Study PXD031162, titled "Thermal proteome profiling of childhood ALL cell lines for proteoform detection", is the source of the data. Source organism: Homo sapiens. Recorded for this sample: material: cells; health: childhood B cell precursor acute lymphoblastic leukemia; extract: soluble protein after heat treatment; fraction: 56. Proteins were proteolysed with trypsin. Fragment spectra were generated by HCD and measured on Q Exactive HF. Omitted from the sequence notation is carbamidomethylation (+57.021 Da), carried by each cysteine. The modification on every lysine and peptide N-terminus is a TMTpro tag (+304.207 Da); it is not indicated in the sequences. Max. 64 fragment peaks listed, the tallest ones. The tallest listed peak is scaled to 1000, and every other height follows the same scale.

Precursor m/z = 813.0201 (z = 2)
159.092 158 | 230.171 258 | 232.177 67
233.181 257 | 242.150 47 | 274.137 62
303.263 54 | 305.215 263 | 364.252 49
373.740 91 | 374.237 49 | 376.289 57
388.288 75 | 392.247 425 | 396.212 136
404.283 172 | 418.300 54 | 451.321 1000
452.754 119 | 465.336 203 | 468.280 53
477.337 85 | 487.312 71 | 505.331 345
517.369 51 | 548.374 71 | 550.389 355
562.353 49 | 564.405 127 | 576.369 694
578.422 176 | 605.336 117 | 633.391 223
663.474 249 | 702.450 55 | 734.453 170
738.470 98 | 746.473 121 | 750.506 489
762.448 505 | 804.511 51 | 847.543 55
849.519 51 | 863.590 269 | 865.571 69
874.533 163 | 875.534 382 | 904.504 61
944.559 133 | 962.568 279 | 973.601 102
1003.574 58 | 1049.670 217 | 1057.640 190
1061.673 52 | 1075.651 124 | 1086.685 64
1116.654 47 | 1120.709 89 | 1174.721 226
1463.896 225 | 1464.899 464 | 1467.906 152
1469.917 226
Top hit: SLAWLSLVK 0.99
Modified residues: only the fixed ones
Explained intensity: 60%
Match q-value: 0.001
Protein: Deoxyribose-phosphate aldolase (DERA, Q9Y315)
Position in protein: 265-273
Taxon: Homo sapiens
Cleavage: one end was not made by the enzyme
Order not shown by the fragments: none
Matched peaks:
- y1, 451.32
- b3, 576.37
- b4, 762.45
- y4, 750.51
- b1, 392.25
- b5, 875.53
- y2, 550.39
- b2, 505.33
- b6, 962.57
- y5, 863.59
- whole tag, 305.22
- y3, 663.47
- b8, 1174.72
- y6, 1049.67
- b7-18, 1057.64
- a4, 734.45
- immonium W, 159.09
- b6-18, 944.56
- b7, 1075.65
- y7, 1120.71
- a2, 477.34
- a3, 548.37
- a5, 847.54
- precursor-17^2+, 804.51
- a1, 364.25